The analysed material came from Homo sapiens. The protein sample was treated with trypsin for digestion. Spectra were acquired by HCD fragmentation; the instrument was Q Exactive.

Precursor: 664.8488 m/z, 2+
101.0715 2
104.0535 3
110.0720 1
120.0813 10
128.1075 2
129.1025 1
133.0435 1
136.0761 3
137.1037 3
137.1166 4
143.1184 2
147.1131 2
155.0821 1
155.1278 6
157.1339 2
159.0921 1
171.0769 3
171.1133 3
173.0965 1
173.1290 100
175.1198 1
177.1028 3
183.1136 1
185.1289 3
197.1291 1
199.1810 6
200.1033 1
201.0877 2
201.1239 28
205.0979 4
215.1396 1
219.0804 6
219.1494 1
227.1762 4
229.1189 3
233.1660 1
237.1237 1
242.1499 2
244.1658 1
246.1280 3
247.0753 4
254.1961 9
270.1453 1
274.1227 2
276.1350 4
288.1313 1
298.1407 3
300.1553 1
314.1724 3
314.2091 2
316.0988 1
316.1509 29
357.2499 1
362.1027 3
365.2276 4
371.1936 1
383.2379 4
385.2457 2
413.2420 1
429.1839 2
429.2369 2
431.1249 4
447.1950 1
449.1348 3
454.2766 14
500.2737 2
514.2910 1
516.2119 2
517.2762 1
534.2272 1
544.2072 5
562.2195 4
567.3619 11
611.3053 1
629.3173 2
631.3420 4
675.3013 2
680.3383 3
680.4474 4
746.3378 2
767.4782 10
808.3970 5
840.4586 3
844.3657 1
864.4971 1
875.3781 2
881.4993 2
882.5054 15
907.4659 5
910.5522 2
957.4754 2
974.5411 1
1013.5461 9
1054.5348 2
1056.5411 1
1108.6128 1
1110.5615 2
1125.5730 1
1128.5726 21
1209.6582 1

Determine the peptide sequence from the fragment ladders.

From precursor m/z 664.8488 and charge 2+, the neutral mass comes to 1327.683 Da.

y ladder as read from the C-terminus, with water plus a proton (19.018) as the base:
y1 155.1278: +136.1100 = K(+8.01)
y2 254.1961: +99.0683 = V
y3 383.2379: +129.0418 = E
y4 454.2766: +71.0387 = A
y5 567.3619: +113.0853 = L/I
y6 680.4474: +113.0855 = L/I
y7 767.4782: +87.0308 = S
y8 882.5054: +115.0272 = D
y9 1013.5461: +131.0407 = M
y10 1128.5726: +115.0265 = D
Step from the last y ion to MH+: 200.12 = tentatively L/I + S, or T + V, order unknown

b ions in order from the N-terminus, measured from a proton (1.007):
b2 201.1239: +200.1166 = tentatively L/I + S, or T + V, order unknown
b3 316.1509: +115.0270 = D
b4 447.1950: +131.0441 = M
b5 562.2195: +115.0245 = D

That gives [200.1166 Da]DMDSLLAEVK[Label:13C(6)15N(2)]; these steps do not settle the rest. I and L are not distinguished.

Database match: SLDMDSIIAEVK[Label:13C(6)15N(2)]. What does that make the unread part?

The gap of 200.1166 is SL, calculated 200.116.
Calculated mass 1327.678 Da; observed 1327.683 Da.

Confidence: confident, 99%
Annotated peaks:
| m/z | ion |
|---|---|
| 155.13 | y1 +K[Label:13C(6)15N(2)] |
| 254.20 | y2 +V |
| 383.24 | y3 +E |
| 454.28 | y4 +A |
| 567.36 | y5 +I |
| 680.45 | y6 +I |
| 767.48 | y7 +S |
| 882.51 | y8 +D |
| 1013.55 | y9 +M |
| 1128.57 | y10 +D |
| 201.12 | b2 +SL |
| 316.15 | b3 +D |
| 447.20 | b4 +M |
| 562.22 | b5 +D |
| 137.12 | y1-18 |
| 365.23 | y3-18 |
| 864.50 | y8-18 |
| 1110.56 | y10-18 |
| 183.11 | b2-18 |
| 298.14 | b3-18 |
| 429.18 | b4-18 |
| 544.21 | b5-18 |
| 173.13 | a2 |
| 534.23 | a5 |
| 157.13 | int IA-28 |
| 185.13 | int IA |
| 199.18 | int II-28 |
| 201.09 | int AE |
| 219.08 | int DM-28 |
| 227.18 | int II |
| 229.12 | int LD |
| 247.08 | int DM |
| 300.16 | int AEV |
| 314.17 | int IAE |
| 314.21 | int SII |
| 362.10 | int DMD |
| 385.25 | int SIIA |
| 413.24 | int IAEV |
| 429.24 | int DSII |
| 449.13 | int DMDS |
| 104.05 | Imm-M |